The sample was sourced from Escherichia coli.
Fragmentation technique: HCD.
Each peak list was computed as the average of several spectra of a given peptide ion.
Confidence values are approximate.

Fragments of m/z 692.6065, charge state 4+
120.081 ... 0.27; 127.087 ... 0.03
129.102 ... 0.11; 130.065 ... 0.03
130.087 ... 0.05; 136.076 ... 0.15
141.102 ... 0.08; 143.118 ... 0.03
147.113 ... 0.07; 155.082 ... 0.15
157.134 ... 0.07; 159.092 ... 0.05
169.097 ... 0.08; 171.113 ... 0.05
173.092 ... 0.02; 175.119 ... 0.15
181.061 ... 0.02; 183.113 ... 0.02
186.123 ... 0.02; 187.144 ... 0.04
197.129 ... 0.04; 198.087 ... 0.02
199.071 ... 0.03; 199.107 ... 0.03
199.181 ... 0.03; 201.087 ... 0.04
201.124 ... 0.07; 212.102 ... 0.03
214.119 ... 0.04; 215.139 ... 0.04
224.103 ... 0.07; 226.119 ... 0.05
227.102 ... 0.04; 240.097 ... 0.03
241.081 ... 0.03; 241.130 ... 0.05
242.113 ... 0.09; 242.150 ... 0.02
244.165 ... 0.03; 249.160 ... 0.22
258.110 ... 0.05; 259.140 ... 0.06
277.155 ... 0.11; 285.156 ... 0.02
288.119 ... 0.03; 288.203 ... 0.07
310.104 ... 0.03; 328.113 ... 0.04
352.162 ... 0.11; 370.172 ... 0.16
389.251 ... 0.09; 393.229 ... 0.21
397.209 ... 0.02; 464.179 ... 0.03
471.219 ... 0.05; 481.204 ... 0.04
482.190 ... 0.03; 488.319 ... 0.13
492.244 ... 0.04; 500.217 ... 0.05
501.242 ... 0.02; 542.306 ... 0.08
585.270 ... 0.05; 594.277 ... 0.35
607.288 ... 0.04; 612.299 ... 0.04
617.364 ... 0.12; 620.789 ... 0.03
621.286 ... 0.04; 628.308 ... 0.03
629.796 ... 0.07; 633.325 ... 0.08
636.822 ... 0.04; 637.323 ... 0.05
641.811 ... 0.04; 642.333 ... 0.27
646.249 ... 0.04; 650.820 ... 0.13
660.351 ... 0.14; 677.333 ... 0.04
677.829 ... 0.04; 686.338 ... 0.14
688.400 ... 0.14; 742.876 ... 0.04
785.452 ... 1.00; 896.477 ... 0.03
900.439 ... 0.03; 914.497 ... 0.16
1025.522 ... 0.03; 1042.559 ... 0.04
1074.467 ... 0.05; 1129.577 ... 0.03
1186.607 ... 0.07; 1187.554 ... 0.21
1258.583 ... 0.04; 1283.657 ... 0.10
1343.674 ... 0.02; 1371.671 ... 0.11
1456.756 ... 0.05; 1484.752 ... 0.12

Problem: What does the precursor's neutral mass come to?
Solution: 2766.397 Da, where the mass equals 4 times (m/z − 1.00728).

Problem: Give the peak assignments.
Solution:
175.12 → y1 +R
288.20 → y2 +L
389.25 → y3 +T
488.32 → y4 +V
617.36 → y5 +E
688.40 → y6 +A
785.45 → y7 +P
393.23 → y7++
914.50 → y8 +E
1042.56 → y9 +Q
1129.58 → y10 +S
1186.61 → y11 +G
1283.66 → y12 +P
642.33 → y12++
171.11 → b2 +LG
285.16 → b3 +N
542.31 → b5 +TR
900.44 → b8 +PC(+57.02)T
501.24 → b9++ +T
1187.55 → b11 +AD
594.28 → b11++
650.82 → b12++ +L
1371.67 → b13 +A
686.34 → b13++
1484.75 → b14 +L
742.88 → b14++
186.12 → y3-H2O++
896.48 → y8-H2O
1025.52 → y9-NH3
633.33 → y12-H2O++
492.24 → b9-H2O++
585.27 → b11-H2O++
641.81 → b12-H2O++
677.33 → b13-H2O++
677.83 → b13-NH3++
143.12 → a2
1343.67 → a13
1456.76 → a14
127.09 → internal PG-CO
141.10 → internal PA-CO
155.08 → internal PG
169.10 → internal PA
173.09 → internal TA
183.11 → internal VT-H2O
187.14 → internal TL-CO
197.13 → internal TL-H2O
199.11 → internal EP-CO
201.09 → internal AE
201.12 → internal VT
215.14 → internal TL
224.10 → internal PGS-H2O
227.10 → internal EP
240.10 → internal QE-H2O
242.11 → internal PGS
258.11 → internal QE
288.12 → internal TAD
370.17 → internal PGSQ
397.21 → internal PAEV
646.25 → internal PC(+57.02)TTAD

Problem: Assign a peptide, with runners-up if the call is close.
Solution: LGNTRPC(+57.02)TTADLALPGSQEPAEVTLR (confident)

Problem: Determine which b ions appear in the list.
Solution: b2, b3, b5, b8, b9, b11, b12, b13 and b14.